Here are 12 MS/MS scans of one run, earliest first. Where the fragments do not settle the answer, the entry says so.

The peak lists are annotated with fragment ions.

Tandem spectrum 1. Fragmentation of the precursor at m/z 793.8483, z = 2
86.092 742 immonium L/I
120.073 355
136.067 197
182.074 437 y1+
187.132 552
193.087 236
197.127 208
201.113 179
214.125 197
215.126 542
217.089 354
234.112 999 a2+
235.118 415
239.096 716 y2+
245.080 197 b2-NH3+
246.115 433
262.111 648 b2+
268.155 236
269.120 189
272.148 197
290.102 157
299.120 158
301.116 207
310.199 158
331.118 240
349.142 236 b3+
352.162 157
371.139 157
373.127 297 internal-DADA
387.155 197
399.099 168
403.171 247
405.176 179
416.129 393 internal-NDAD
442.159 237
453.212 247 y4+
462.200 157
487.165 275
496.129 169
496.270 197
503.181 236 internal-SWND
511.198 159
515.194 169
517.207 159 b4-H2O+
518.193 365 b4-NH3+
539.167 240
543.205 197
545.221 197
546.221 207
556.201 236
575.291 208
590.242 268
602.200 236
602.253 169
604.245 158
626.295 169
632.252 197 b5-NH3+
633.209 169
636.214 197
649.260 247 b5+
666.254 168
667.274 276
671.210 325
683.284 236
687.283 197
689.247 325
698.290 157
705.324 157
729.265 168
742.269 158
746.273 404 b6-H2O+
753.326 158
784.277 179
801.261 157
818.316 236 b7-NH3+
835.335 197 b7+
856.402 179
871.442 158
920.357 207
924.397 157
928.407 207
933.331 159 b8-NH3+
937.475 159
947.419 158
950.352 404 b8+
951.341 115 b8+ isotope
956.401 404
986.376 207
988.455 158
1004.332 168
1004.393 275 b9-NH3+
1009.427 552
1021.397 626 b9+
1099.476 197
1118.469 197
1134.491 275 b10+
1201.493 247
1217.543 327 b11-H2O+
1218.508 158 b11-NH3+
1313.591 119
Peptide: NFSWNDADALTLGY
Conf.: 0.99
Monoisotopic mass: 1585.7049 Da

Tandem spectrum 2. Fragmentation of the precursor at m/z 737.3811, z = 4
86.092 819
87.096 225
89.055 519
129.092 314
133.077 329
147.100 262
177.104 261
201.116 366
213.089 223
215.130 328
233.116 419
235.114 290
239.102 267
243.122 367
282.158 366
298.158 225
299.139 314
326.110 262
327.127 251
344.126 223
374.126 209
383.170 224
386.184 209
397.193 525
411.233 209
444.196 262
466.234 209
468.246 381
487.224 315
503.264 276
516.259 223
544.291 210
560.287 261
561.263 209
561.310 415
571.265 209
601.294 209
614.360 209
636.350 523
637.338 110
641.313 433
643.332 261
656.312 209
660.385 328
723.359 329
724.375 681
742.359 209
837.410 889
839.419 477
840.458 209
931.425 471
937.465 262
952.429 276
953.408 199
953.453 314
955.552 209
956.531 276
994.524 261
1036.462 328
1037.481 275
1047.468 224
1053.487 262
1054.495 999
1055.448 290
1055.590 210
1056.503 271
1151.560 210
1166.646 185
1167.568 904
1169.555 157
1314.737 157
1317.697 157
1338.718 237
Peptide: no reliable match

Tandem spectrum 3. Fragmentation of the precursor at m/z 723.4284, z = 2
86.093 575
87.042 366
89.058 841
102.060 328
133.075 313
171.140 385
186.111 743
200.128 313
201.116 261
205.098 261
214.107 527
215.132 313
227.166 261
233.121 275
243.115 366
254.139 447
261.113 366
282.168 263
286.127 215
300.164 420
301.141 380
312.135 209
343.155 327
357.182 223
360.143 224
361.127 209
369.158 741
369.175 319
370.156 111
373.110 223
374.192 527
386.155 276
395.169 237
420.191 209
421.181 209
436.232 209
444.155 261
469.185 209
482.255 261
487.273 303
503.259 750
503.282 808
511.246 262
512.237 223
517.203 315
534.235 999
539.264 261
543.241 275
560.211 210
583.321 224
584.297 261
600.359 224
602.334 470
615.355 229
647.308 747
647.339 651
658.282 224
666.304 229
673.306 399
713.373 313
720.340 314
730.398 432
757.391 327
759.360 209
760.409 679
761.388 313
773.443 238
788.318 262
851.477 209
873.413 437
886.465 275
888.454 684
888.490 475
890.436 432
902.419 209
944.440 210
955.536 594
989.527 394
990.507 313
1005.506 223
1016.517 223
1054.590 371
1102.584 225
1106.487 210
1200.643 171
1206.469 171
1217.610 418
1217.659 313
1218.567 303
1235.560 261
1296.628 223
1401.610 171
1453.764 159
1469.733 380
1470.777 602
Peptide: unassigned

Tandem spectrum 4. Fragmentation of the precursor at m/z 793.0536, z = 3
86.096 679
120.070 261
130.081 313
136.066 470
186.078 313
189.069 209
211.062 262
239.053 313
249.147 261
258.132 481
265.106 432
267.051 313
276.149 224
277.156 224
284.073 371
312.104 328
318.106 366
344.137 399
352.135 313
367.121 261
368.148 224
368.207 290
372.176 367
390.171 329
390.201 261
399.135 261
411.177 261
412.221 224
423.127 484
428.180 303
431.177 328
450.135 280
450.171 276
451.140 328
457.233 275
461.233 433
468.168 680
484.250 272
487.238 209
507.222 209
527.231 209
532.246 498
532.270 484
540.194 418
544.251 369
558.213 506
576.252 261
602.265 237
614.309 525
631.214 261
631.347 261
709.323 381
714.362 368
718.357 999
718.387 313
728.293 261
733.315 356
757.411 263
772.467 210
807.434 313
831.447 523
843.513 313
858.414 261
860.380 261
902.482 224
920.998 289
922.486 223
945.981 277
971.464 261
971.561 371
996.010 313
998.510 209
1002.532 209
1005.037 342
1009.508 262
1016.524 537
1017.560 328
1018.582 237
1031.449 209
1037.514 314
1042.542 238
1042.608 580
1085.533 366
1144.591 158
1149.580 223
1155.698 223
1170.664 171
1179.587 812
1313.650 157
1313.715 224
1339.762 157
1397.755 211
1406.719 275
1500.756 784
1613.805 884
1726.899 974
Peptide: no reliable match
Part of the spectrum fits: MGELIAQALSNAVLR, 2+, precursor 793.43. Ions: b2+ 189.07, y7+ 772.47, y8+ 843.51, y9+ 971.56, y10+ 1042.61, y11+ 1155.70

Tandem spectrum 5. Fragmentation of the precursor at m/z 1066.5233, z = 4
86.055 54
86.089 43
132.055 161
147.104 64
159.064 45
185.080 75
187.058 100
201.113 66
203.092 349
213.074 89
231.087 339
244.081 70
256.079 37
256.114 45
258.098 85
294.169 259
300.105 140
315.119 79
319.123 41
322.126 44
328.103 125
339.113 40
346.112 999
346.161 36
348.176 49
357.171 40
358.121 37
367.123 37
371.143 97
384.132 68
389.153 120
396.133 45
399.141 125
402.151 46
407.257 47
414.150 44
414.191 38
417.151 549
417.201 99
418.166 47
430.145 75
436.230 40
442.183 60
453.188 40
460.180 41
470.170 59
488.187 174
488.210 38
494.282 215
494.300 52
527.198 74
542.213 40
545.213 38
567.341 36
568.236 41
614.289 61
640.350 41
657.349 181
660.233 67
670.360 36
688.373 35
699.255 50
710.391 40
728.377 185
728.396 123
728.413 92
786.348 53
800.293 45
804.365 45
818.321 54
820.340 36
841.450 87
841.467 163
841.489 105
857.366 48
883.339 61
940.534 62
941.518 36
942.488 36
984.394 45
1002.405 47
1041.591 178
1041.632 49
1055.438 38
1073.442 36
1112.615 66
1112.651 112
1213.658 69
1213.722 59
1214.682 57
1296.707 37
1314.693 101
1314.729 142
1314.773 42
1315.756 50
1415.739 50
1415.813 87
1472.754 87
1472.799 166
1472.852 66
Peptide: no confident match

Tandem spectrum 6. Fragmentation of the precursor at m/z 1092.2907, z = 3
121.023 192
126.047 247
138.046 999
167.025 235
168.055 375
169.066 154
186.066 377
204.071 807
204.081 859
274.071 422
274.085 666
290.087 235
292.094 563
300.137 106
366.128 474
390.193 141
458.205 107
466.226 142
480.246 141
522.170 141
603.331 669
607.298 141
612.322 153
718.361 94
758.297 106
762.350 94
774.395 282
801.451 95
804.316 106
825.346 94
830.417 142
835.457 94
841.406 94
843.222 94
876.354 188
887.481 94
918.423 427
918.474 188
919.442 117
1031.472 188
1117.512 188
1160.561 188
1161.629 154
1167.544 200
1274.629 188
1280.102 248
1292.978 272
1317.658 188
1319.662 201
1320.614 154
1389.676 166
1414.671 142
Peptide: not identified

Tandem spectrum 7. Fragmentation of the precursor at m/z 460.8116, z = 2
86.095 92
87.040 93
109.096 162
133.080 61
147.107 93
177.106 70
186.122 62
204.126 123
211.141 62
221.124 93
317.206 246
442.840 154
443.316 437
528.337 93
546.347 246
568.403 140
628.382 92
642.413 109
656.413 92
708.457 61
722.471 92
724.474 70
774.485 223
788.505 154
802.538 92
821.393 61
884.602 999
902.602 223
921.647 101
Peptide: no reliable match

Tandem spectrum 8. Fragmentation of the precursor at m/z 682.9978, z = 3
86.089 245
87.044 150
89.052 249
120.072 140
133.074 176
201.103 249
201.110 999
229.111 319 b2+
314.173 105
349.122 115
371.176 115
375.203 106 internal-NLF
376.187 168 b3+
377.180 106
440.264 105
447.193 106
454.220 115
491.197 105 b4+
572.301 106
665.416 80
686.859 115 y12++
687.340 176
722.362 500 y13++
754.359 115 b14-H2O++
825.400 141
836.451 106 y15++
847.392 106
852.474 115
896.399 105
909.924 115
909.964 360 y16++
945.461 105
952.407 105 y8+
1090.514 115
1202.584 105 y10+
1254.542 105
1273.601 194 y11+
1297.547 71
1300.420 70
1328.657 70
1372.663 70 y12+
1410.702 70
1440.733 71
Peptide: DIFDIAVALHNDSNLFDK
Conf.: 0.90
Monoisotopic mass: 2046.0058 Da

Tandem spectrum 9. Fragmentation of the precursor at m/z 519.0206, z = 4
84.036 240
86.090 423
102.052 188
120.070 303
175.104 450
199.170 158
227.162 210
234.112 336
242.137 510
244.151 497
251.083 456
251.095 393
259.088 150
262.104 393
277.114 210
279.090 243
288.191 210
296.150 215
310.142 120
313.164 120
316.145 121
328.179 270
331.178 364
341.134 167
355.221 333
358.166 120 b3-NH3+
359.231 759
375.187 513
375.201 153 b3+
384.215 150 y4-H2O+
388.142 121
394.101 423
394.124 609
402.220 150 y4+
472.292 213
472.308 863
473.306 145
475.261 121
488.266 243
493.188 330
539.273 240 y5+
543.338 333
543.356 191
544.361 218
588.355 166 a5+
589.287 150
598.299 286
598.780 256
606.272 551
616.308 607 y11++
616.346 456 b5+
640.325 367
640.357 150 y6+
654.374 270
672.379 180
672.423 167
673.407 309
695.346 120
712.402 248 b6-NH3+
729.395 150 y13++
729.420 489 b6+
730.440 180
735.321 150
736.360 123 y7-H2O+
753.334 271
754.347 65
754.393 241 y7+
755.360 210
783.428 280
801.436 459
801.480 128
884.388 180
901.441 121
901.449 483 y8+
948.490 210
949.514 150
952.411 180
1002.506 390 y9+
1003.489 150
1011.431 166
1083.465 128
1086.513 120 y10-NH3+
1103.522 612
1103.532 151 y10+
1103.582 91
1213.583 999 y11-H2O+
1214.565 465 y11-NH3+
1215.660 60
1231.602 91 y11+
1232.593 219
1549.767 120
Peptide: NFLLQILQTTFNTHASPK
Conf.: 0.99
Monoisotopic mass: 2072.1055 Da

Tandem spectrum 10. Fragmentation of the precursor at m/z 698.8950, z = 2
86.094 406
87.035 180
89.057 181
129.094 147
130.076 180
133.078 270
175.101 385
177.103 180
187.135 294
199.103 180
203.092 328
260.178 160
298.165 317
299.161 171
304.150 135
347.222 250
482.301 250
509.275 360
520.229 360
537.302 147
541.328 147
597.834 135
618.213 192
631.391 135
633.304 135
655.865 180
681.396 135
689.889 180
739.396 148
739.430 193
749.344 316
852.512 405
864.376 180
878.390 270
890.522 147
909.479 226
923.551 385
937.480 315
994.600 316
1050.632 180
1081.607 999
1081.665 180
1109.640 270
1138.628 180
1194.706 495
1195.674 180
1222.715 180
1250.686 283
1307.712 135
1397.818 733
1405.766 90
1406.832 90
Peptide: no confident match

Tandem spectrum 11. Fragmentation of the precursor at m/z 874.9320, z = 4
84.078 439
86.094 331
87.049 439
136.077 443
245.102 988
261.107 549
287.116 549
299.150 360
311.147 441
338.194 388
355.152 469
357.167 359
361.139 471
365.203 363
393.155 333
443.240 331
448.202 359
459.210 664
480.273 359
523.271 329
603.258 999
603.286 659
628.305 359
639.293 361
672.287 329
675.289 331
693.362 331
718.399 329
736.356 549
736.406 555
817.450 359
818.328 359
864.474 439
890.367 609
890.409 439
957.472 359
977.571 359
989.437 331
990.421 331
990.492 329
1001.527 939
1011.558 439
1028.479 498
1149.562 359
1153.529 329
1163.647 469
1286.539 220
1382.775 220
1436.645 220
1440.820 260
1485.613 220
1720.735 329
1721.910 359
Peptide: no reliable match

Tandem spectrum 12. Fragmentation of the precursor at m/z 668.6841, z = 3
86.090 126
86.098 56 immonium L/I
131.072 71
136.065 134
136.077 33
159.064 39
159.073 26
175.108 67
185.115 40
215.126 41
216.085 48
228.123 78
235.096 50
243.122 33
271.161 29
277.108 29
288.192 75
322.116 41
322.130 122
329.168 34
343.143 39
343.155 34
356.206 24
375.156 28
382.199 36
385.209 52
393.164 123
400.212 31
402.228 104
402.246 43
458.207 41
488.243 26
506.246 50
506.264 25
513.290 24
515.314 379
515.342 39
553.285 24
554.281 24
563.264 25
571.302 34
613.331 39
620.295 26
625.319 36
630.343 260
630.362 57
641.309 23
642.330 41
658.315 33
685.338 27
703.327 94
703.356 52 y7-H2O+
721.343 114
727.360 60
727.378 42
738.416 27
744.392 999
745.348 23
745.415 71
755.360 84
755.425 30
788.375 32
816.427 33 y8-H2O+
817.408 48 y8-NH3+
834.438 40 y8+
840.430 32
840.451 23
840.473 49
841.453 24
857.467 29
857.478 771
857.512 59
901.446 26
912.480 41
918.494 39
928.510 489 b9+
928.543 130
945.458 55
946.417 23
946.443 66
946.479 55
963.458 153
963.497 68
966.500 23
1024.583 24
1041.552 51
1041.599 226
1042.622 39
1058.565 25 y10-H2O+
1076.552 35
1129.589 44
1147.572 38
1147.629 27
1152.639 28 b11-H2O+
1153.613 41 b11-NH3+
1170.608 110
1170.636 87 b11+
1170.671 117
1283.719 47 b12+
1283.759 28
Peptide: LKAENTGLTNKITGLSTDK
Conf.: 0.55

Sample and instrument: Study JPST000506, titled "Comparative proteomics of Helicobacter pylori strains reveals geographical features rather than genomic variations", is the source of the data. Conditions of this sample: organism: Helicobacter pylori. The peptides result from digestion with trypsin.